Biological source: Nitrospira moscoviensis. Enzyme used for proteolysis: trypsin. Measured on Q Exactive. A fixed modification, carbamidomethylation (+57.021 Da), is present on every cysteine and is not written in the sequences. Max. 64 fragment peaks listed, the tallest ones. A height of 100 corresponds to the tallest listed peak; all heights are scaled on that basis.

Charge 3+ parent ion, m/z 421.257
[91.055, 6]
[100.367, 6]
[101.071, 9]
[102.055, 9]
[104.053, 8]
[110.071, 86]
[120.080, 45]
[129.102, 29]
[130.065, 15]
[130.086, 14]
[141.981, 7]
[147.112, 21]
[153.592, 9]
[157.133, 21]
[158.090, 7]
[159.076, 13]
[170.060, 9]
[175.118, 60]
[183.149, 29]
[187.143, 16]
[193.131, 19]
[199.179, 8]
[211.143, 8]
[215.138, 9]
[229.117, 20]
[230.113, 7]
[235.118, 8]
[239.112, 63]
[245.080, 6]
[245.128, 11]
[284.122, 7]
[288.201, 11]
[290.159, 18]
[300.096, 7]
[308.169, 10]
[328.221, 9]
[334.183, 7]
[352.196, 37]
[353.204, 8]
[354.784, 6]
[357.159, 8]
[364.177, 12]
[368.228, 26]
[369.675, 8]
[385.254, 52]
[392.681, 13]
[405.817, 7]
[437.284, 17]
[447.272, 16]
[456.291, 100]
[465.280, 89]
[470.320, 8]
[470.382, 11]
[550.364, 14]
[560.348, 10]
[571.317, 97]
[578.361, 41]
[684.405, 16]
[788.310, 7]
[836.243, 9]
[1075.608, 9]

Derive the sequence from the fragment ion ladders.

Neutral precursor mass: 1260.749 Da, from m/z 421.257 at charge 3+.

y ladder, read from the C-terminal end, beginning with water plus a proton (19.018):
y1 175.118: +156.100 = R
y2 288.201: +113.083 = L/I
y3 385.254: +97.053 = P
y4 456.291: +71.037 = A
y5 571.317: +115.026 = D
y6 684.405: +113.088 = L/I
From the final y ion to the whole peptide (MH+): 577.35 = an unassigned stretch

Stepping through the b ions from the N-terminus, beginning from a proton (1.007):
b2 239.112: +238.105 = a gap that could be H + T
b3 352.196: +113.084 = L/I
b4 465.280: +113.084 = L/I
b5 578.361: +113.081 = L/I

Reading, N- to C-terminus: [gap 238.105]LLLLDAPLR (unresolved stretches are given as masses). Leu and Ile weigh the same, so both are written L.

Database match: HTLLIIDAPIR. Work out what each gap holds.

238.105 Da is HT, whose residues add up to 238.107.
Calculated mass 1260.755 Da; observed 1260.749 Da.

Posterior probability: 0.99
Ions assigned: [(175.118, "y1"), (288.201, "y2"), (385.254, "y3"), (193.131, "y3(2+)"), (456.291, "y4"), (571.317, "y5"), (684.405, "y6"), (239.112, "b2"), (352.196, "b3"), (465.280, "b4"), (578.361, "b5"), (158.090, "y1-NH3"), (368.228, "y3-NH3"), (334.183, "b3-H2O"), (447.272, "b4-H2O"), (560.348, "b5-H2O"), (437.284, "a4"), (183.149, "int. PI-CO"), (187.143, "int. TL-CO"), (211.143, "int. PI"), (215.138, "int. TL"), (229.117, "int. ID"), (284.122, "int. DAP"), (328.221, "int. TLL"), (110.071, "immonium H")]